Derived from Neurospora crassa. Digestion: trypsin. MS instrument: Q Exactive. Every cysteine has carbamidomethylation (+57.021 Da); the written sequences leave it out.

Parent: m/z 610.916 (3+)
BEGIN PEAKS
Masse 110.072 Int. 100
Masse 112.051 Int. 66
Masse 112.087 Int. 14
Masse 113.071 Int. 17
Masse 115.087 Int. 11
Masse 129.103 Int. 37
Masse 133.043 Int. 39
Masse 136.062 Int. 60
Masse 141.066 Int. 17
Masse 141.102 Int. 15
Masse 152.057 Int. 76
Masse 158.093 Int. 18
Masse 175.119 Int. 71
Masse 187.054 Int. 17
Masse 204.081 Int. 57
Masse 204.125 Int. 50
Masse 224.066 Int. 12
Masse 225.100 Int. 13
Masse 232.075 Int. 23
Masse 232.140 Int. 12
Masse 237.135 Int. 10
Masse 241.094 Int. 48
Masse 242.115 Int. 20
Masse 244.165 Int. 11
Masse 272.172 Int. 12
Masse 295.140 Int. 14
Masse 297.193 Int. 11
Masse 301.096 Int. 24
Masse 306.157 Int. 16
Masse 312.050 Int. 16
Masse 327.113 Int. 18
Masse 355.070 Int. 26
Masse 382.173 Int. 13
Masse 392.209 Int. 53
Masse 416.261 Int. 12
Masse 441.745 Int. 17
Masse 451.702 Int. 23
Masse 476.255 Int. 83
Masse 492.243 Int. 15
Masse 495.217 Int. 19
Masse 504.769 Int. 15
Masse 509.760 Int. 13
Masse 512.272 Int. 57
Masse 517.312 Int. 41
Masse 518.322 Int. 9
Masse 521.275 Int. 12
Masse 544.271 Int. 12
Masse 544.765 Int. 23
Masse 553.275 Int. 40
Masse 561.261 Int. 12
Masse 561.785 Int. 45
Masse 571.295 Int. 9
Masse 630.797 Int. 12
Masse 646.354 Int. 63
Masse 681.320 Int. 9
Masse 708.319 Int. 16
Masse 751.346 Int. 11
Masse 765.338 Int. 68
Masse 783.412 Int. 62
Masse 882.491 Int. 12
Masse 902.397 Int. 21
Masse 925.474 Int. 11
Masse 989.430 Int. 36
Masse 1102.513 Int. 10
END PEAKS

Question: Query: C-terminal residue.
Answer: Arginine, symbol R.

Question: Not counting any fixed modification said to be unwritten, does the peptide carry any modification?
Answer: Yes, the following: phosphorylation on S3.

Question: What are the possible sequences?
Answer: CAS[Phospho]ATSAISHGSESTER (0.95)

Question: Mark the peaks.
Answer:
* 110.072 = immonium H
* 112.087 = immonium R-NH3
* 133.043 = a(1)
* 158.093 = y(1)-NH3
* 175.119 = y(1)
* 204.081 = a(2)
* 232.075 = b(2)
* 301.096 = b(3)-H3PO4
* 451.702 = y(8)++
* 492.243 = y(4)
* 495.217 = y(9)++
* 630.797 = y(12)++
* 681.320 = y(13)++
* 708.319 = y(6)
* 751.346 = y(15)-H3PO4++
* 765.338 = y(7)
* 902.397 = y(8)
* 989.430 = y(9)
* 1102.513 = y(10)